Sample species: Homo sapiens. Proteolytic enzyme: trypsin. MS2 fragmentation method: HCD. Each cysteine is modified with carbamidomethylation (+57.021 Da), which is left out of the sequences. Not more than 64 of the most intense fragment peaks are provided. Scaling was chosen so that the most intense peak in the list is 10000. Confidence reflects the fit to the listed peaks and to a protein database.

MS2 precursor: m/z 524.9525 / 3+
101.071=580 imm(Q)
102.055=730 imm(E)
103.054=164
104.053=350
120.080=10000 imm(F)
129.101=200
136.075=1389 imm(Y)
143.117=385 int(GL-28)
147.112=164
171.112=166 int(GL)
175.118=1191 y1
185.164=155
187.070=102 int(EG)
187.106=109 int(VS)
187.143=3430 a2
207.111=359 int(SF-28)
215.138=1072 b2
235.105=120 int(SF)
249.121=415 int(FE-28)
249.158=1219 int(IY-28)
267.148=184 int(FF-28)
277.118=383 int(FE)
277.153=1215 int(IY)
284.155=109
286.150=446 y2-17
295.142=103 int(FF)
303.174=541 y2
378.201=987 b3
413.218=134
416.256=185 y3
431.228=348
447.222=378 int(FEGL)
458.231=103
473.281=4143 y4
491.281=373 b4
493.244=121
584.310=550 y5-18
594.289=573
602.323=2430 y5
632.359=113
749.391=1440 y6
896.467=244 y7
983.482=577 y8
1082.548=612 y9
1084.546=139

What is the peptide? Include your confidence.
TIYLVSFFEGLQR [firm]

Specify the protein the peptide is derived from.
Intermembrane lipid transfer protein VPS13A (VPS13A, Q96RL7), residues 2485 to 2497.

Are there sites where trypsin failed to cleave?
None present.

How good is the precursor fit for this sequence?
Error in ppm: +0.6 (calculated m/z 524.9522).